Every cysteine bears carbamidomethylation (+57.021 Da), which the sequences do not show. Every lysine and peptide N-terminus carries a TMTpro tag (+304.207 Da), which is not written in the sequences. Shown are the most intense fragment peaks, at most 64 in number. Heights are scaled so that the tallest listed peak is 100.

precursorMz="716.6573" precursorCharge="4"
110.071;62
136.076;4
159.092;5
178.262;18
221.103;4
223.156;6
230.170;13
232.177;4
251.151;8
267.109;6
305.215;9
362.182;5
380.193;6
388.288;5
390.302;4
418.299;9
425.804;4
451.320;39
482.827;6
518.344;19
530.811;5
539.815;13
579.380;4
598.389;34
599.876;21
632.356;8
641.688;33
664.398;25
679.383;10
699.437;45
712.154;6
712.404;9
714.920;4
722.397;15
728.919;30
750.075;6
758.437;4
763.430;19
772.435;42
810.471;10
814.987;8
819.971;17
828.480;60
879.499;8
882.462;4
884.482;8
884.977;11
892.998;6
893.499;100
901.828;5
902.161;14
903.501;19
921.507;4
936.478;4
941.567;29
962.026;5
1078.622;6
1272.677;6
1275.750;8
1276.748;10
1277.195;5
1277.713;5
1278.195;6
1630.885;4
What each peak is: 451.320 = y1+, 598.389 = y2+, 699.437 = y3+, 828.480 = y4+, 941.567 = y5+, 1078.622 = y6+, 539.815 = y6++, 418.299 = b1+, 425.804 = b2++, 482.827 = b3++, 518.344 = b4++, 599.876 = b5++, 664.398 = b6++, 728.919 = b7++, 772.435 = b8++, 893.499 = b10++, 962.026 = b11++, 641.688 = b11+++, 679.383 = b12+++, 722.397 = b13+++, 810.471 = y4-H2O+, 530.811 = y6-H2O++, 763.430 = b8-H2O++, 819.971 = b9-H2O++, 390.302 = a1+, 712.154 = precursor-H2O++++, 712.404 = precursor-NH3++++, 223.156 = int HL-CO, 251.151 = int HL, 267.109 = int EH, 362.182 = int LEH-H2O, 380.193 = int LEH, 110.071 = imm H, 136.076 = imm Y, 305.215 = intact tag
Top hit: LKNAYEESLEHLETFK, probability 0.99
Chemical formula: C112[13C]21H210N24[15N]6O38; Precursor mass error: +1.8 ppm; Explained intensity: 78%; Backbone bonds with an ion: 14 of 15; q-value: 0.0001; Neutral mass: 2862.600 Da; Order not shown by the fragments: L9-E10

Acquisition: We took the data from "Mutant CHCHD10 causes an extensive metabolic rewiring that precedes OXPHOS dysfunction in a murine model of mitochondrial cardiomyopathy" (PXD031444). Derived from Mus musculus. Sample details: material: heart. Digestion protease: trypsin. Acquisition: HCD on Orbitrap Fusion Lumos.